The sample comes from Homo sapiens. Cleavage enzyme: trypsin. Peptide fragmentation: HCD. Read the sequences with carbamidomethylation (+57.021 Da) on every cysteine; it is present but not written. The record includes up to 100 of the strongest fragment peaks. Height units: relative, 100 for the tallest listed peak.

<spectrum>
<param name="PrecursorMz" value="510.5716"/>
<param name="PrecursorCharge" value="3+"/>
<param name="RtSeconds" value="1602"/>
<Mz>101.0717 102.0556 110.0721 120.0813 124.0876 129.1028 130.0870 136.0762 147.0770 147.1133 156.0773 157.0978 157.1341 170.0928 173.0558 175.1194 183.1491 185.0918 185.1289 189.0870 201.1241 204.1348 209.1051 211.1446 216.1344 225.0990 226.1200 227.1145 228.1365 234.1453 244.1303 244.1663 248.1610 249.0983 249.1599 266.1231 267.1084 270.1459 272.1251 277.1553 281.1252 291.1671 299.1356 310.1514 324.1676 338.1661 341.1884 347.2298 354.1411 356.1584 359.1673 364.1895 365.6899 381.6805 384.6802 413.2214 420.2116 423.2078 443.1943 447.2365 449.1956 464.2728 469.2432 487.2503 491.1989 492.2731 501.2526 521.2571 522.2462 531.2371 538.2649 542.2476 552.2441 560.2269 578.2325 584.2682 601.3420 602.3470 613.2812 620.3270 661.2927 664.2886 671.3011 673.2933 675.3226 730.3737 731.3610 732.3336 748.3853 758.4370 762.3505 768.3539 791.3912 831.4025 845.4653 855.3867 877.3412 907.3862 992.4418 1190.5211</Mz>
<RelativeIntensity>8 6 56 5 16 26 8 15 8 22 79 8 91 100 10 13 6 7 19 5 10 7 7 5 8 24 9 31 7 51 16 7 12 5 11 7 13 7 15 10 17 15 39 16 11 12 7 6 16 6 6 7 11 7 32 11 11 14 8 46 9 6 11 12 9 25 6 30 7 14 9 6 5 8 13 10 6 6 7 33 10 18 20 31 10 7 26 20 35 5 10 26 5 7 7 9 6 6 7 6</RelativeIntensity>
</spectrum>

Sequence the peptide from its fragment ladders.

Charge 3+ and m/z 510.5716 put the neutral mass of the precursor at 1528.693 Da.

Reading the y ions from the C-terminus, with water plus a proton (19.018) as the start:
y1 156.0773: +137.0595 = H
y2 227.1145: +71.0372 = A
y3 356.1584: +129.0439 = E
y4 469.2432: +113.0848 = L/I
y5 584.2682: +115.0250 = D
y6 671.3011: +87.0329 = S
y7 768.3539: +97.0528 = P
y8 855.3867: +87.0328 = S
y9 992.4418: +137.0551 = H
From: last y ion; to: whole peptide (MH+); difference: 537.26 = a gap of unknown composition

The b ions, taken from the N-terminus, build up from a proton (1.007):
b2 185.1289: +184.1216 = a gap (could be A + L/I, in either order)
b 538.2649: +353.1360 = a gap of unknown composition
b 675.3226: +137.0577 = H
b 762.3505: +87.0279 = S

That gives {184.1216}{353.1360}HSPSDLEAH; these steps do not settle the rest. I and L are not distinguished.

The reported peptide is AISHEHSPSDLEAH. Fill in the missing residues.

184.1216 = AI (calculated 184.121)
353.1360 = SHE (calculated 353.134)
Total: 1528.691 Da calculated, 1528.693 Da from the precursor.

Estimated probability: 99%
Explained peaks: imm E = 102.0556; imm H = 110.0721; y1+ = 156.0773; a2+ = 157.1341; b2+ = 185.1289; y2-H2O+ = 209.1051; y4-H2O++ = 226.1200; y2+ = 227.1145; a3+ = 244.1663; int(SPS) = 272.1251; b6++ = 338.1661; int(SHE) = 354.1411; y3+ = 356.1584; b7++ = 381.6805; y7++ = 384.6802; y12+++ = 449.1956; y4+ = 469.2432; int(SHEH) = 491.1989; b10++ = 531.2371; b5+ = 538.2649; int(PSDLE) = 542.2476; y10-H2O++ = 552.2441; y5+ = 584.2682; int(PSDLEA) = 613.2812; y12-H2O++ = 664.2886; y6+ = 671.3011; y12++ = 673.2933; b6+ = 675.3226; b7+ = 762.3505; y7+ = 768.3539; y8+ = 855.3867; y9+ = 992.4418